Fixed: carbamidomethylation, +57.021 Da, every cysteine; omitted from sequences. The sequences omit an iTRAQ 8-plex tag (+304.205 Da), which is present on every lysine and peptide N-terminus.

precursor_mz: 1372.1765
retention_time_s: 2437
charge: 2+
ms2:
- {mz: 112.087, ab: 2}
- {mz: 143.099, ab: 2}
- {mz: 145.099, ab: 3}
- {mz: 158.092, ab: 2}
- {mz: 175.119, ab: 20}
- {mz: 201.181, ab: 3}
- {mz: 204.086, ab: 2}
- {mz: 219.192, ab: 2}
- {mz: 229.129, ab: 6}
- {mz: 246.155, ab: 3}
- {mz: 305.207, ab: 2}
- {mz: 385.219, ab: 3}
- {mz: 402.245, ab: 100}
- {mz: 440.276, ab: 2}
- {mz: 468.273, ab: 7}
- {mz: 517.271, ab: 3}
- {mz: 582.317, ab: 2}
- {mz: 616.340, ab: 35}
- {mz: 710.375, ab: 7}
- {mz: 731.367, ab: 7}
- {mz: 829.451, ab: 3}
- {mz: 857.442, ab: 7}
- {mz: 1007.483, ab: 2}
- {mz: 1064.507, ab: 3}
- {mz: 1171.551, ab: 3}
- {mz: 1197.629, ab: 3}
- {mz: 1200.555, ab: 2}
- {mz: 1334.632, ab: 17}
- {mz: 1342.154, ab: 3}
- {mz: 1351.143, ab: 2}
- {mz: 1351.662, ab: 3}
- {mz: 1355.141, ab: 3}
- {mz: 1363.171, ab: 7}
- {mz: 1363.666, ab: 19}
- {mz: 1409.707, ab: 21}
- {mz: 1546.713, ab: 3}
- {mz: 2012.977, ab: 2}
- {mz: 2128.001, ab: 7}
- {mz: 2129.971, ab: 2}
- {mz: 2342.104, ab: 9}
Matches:
  YGGQFPSRPDNVNFEDVDGVAR (confidence 0.99)
Modified residues: only the fixed ones
Backbone bonds with an ion: 13 of 21
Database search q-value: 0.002
Order not fixed by the main ion series: P6-R8, P9-D10, N11-N13, F14-E15, G19-V20
Annotated peaks:
- immonium R-NH3, 112.087
- y1-NH3, 158.092
- y1, 175.119
- y2-NH3, 229.129
- y2, 246.155
- y4-NH3, 385.219
- y4, 402.245
- a1, 440.276
- b1, 468.273
- y5, 517.271
- b3, 582.317
- y6, 616.340
- b4, 710.375
- y7, 731.367
- a5, 829.451
- b5, 857.442
- y9, 1007.483
- b16^2, 1064.507
- b18^2, 1171.551
- b8, 1197.629
- y12, 1334.632
- prec-H2O^2, 1363.171
- prec-NH3^2, 1363.666
- b10, 1409.707
- y14, 1546.713
- b15, 2012.977
- b16, 2128.001
- b18, 2342.104

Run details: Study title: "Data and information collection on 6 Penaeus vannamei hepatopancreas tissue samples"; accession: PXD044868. The biological source of the sample is Penaeus vannamei. Recorded for this sample: material: hepatopancreas; treatment: white spot syndrome virus infection; time: 12 h post infection. Digestion was done with trypsin. The data come from Q Exactive HF.